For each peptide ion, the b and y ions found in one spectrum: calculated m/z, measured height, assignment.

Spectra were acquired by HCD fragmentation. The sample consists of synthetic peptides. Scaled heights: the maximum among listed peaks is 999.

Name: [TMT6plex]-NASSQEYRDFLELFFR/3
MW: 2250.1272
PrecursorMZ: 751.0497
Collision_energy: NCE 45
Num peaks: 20
175.1190 999 y1+
322.1874 130 y2+
344.2131 400 b1+
415.2502 320 b2+
469.2558 120 y3+
502.2823 350 b3+
582.3398 290 y4+
589.3143 280 b4+
640.8071 290 b9++
703.3668 50 y10++
711.3824 150 y5+
714.3412 110 b10++
717.3729 210 b5+
770.8833 100 b11++
824.4665 100 y6+
835.4046 150 b12++
846.4155 260 b6+
971.5349 250 y7+
1009.4788 60 b7+
1086.5619 140 y8+

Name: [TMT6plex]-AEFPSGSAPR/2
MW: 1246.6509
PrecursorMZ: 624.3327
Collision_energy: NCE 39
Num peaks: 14
175.1190 418 y1+
272.1717 285 y2+
301.2073 449 b1+
343.2088 102 y3+
430.2499 999 b2+
487.2623 92 y5+
574.2944 82 y6+
577.3184 846 b3+
671.3471 642 y7+
761.4031 122 b5+
818.4155 764 y8+
905.4566 428 b7+
947.4581 285 y9+
976.4937 296 b8+

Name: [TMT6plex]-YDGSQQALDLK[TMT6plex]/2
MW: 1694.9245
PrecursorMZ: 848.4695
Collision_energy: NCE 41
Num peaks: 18
376.2757 629 y1+
393.2336 330 b1+
489.3598 999 y2+
508.2605 909 b2+
565.2819 220 b3+
604.3867 230 y3+
652.3140 280 b4+
717.4708 130 y4+
780.3726 310 b5+
788.5079 130 y5+
908.4312 360 b6+
916.5665 30 y6+
979.4683 210 b7+
1092.5522 60 b8+
1188.6786 40 y9+
1207.5792 190 b9+
1303.7056 20 y10+
1320.6633 20 b10+

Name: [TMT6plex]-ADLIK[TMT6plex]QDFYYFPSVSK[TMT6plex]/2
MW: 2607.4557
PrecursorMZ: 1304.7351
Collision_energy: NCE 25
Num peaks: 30
376.2757 230 y1+
416.2343 170 b2+
463.3078 320 y2+
529.3184 60 b3+
562.3762 80 y3+
642.4024 170 b4+
649.4082 40 y4+
746.4610 999 y5+
858.4741 50 b10++
893.5294 420 y6+
932.0083 90 b11++
980.5347 50 b12++
984.0376 110 y12++
999.6603 250 b5+
1056.5928 230 y7+
1073.5848 140 b14++
1097.1216 729 y14++
1117.1010 80 b15++
1127.7189 130 b6+
1154.6351 150 y15++
1219.6560 150 y8+
1242.7458 699 b7+
1366.7245 559 y9+
1389.8142 110 b8+
1481.7513 100 y10+
1552.8776 170 b9+
1609.8099 110 y11+
1715.9409 150 b10+
1863.0093 270 b11+
1967.0679 30 y12+

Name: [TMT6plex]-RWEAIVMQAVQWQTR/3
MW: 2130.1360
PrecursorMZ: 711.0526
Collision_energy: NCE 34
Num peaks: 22
175.1190 200 y1+
276.1666 67 y2+
351.2003 200 b3++
386.7188 266 b4++
404.2252 133 y3+
443.2608 599 b5++
492.7950 999 b6++
558.3153 533 b7++
590.3045 400 y4+
622.3446 999 b8++
657.8632 733 b9++
707.3973 266 b10++
718.3631 599 y5+
771.4266 200 b11++
772.4304 200 b4+
817.4315 466 y6+
885.5144 200 b5+
888.4686 533 y7+
984.5828 200 b6+
1016.5272 333 y8+
1115.6233 67 b7+
1147.5677 200 y9+

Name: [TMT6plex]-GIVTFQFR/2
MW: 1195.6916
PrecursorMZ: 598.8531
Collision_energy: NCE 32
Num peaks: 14
175.1190 959 y1+
287.1917 360 b1+
322.1874 120 y2+
400.2757 549 b2+
450.2459 70 y3+
499.3441 629 b3+
597.3143 110 y4+
600.3918 999 b4+
698.3621 290 y5+
747.4603 679 b5+
797.4304 480 y6+
875.5188 989 b6+
910.5145 170 y7+
1022.5872 300 b7+

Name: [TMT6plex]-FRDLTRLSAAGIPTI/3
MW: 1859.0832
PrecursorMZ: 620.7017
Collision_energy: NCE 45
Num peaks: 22
132.1019 210 y1+
233.1496 609 y2+
267.1735 10 b2++
324.6870 110 b3++
330.2024 320 y3+
377.2386 100 b1+
381.2290 20 b4++
431.7528 20 b5++
509.8034 150 b6++
533.3397 80 b2+
566.3455 30 b7++
571.3450 10 y6+
609.8615 80 b8++
645.3800 170 b9++
648.3667 160 b3+
664.3826 50 y13++
680.8986 330 b10++
709.4093 999 b11++
761.4507 40 b4+
765.9514 40 b12++
842.4982 10 y9+
862.4984 30 b5+

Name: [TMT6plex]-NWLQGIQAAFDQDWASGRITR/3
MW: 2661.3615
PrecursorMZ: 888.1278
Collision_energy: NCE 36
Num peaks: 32
175.1190 264 y1+
276.1666 59 y2+
344.2131 235 b1+
345.2063 59 y6++
380.7249 29 y7++
389.2507 59 y3+
473.7645 999 y8++
530.2924 264 b2+
531.2780 88 y9++
595.3073 646 y10++
643.3765 294 b3+
652.8207 59 y11++
689.4053 29 y6+
726.3549 29 y12++
760.4424 29 y7+
761.8735 29 y13++
771.4351 294 b4+
797.3920 59 y14++
828.4565 411 b5+
941.5406 294 b6+
946.5217 264 y8+
1010.5034 88 y18++
1067.0454 118 y19++
1069.5992 147 b7+
1140.6364 118 b8+
1160.0851 118 y20++
1189.6073 88 y10+
1211.6735 88 b9+
1244.6322 118 b20++
1304.6342 29 y11+
1473.7688 88 b11+
1716.8542 59 b13+

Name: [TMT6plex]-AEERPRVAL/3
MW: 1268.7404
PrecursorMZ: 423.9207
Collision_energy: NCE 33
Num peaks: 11
132.1019 180 y1+
203.1390 100 y2+
278.1843 20 y5++
301.2073 150 b1+
356.2348 200 y6++
358.2004 180 b4++
420.7561 999 y7++
430.2499 769 b2+
485.2774 40 y8++
555.3613 310 y5+
559.2925 100 b3+

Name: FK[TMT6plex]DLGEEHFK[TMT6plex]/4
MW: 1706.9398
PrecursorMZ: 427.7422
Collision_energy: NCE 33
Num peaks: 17
253.1704 50 b2++
310.6839 120 b3++
330.7052 470 y3++
376.2757 659 y1+
395.2265 160 y4++
459.7478 50 y5++
488.2585 999 y6++
505.3336 240 b2+
520.9644 230 y9+++
523.3442 849 y2+
544.8005 210 y7++
593.3087 60 b8++
602.3140 340 y8++
620.3605 589 b3+
660.4031 200 y3+
789.4457 70 y4+
975.5097 20 y6+

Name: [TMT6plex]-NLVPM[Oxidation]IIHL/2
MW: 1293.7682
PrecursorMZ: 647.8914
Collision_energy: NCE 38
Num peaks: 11
269.1608 659 y2+
344.2131 70 b1+
382.2449 60 y3+
457.2972 270 b2+
556.3656 999 b3+
582.3441 30 b8++
653.4184 10 b4+
739.4171 20 y6+
800.4538 200 b5+
913.5378 130 b6+
1026.6219 50 b7+